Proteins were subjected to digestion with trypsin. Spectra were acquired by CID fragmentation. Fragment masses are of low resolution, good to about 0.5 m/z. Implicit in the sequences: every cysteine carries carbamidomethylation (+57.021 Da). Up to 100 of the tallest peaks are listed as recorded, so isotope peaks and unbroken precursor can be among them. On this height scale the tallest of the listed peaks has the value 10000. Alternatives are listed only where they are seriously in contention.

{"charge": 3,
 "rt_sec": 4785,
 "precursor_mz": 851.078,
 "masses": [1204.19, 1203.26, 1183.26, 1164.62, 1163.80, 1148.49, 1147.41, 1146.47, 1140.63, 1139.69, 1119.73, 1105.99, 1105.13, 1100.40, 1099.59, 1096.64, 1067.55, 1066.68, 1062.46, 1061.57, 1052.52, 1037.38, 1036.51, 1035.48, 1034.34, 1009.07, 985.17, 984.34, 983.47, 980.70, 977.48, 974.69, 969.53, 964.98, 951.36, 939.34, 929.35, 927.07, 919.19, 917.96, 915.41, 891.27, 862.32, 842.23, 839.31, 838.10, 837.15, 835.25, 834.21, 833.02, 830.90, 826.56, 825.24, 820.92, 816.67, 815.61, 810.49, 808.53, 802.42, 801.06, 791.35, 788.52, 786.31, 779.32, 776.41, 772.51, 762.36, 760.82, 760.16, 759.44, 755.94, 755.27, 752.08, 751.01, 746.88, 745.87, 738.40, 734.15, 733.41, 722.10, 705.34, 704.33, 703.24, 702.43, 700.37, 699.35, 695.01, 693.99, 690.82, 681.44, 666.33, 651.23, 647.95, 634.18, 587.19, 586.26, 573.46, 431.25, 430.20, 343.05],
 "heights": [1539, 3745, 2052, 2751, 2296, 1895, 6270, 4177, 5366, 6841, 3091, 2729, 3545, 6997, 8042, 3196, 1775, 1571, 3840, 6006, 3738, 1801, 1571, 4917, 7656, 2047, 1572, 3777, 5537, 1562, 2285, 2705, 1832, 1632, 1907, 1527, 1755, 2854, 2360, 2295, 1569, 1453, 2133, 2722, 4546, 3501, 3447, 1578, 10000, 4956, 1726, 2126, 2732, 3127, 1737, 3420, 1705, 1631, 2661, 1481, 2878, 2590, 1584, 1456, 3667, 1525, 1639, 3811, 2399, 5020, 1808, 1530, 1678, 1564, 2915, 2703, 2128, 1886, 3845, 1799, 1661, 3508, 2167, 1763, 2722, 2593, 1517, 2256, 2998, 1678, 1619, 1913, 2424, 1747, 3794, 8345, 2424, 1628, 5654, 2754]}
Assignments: 343.05 y3, 430.20 y4, 431.25 y4 iso1, 586.26 y6, 587.19 y6 iso1, 651.23 b5, 699.35 y7, 759.44 b13++, 862.32 y8, 927.07 b16++, 977.48 y9, 983.47 b17++, 1034.34 y10, 1035.48 y10 iso1, 1061.57 b19++, 1105.13 b20++, 1139.69 y21++, 1147.41 y11, 1148.49 y11 iso1, 1183.26 y22++, 1203.26 b22++
Hits:
* WSFDDVTVHDMALGDYIGVSPVK [0.99]
Mods: none | Elemental formula: C116H171N27O36S | Calculated mass: 2550.2101 Da | Explained intensity: 30% | Bonds covered: 12 of 22 | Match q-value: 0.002 | Measured neutral mass: 2550.212 Da | Order not fixed by the main ion series: F3-D5, V6-A12, G18-V19, P21-V22